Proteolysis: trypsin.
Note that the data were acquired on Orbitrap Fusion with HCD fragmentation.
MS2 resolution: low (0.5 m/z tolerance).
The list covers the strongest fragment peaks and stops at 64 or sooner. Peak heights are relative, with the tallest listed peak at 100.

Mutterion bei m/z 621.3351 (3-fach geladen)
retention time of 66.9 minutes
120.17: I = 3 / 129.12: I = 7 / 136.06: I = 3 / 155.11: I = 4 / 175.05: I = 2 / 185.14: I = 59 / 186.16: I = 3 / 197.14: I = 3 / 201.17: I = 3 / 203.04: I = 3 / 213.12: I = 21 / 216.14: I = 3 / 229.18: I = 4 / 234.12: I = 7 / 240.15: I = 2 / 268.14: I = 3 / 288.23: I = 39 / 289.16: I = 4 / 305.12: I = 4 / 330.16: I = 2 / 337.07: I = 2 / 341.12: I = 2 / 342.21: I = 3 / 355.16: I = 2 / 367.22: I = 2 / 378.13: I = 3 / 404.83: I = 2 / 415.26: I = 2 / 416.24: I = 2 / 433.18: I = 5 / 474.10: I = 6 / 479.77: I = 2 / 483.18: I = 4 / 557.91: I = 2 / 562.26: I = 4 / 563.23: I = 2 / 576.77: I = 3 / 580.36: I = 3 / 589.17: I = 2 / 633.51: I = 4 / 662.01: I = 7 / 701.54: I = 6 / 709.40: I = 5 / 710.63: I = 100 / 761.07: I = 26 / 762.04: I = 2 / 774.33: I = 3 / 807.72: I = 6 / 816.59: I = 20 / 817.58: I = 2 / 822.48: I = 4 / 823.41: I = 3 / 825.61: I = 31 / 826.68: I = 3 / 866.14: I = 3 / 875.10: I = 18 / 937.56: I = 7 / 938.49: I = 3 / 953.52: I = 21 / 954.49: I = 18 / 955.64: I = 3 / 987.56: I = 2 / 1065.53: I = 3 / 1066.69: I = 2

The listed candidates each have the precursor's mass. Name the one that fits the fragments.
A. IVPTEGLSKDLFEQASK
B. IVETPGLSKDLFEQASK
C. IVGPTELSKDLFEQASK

Chosen: B (IVETPGLSKDLFEQASK).

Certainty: secure
Matched peaks:
234.12 y2+
305.12 y3+
433.18 y4+
562.26 y5+
709.40 y6+
822.48 y7+
937.56 y8+
1065.53 y9+
576.77 y10++
633.51 y11++
662.01 y12++
710.63 y13++
761.07 y14++
825.61 y15++
875.10 y16++
213.12 b2+
342.21 b3+
129.12 y1-H2O+
216.14 y2-H2O+
288.23 y3-NH3+
416.24 y4-NH3+
816.59 y15-H2O++
185.14 a2+
120.17 immonium F
938.49 y8+ isotope
1066.69 y9+ isotope